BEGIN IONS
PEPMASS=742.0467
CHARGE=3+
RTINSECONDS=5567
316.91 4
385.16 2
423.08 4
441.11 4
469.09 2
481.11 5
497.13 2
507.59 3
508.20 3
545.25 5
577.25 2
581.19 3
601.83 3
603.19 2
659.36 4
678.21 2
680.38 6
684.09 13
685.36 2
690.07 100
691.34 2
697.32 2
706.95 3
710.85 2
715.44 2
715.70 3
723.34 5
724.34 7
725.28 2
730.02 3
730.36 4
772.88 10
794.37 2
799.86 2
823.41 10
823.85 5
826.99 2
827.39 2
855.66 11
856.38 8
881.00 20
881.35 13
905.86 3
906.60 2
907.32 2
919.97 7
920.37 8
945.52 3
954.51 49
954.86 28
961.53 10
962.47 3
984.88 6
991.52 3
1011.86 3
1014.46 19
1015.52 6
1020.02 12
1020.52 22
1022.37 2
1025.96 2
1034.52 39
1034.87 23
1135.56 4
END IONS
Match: GVC[Carbamidomethyl]FDTGGLDIKPAASMLLMK
Est. probability: 0.99
PTMs: carbamidomethylation on C3
Chemical formula: C97H162N24O29S3
Precursor mass error: +3.6 ppm
Stretches of unproven order: G1-V2, P13-K21
Identified fragments: y11^2+ 601.83, y12^2+ 659.36, b6 680.38, y19^3+ 690.07, y15^2+ 772.88, b8 794.37, y16^2+ 823.41, y17^2+ 881.00, b9 907.32, y18^2+ 954.51, y9 961.53, y9 iso1 962.47, b10 1022.37, y19^2+ 1034.52, b11 1135.56

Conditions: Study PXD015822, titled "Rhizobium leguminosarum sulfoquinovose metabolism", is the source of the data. The sample was taken from Rhizobium cf. leguminosarum. Recorded for this sample: material: whole cell lysate; treatment: sulfoquinovose. The proteins underwent trypsin digestion. The mass spectrometer used was LTQ Orbitrap Elite, with CID as the fragmentation method. Expect fragment mass errors of up to 0.5 m/z.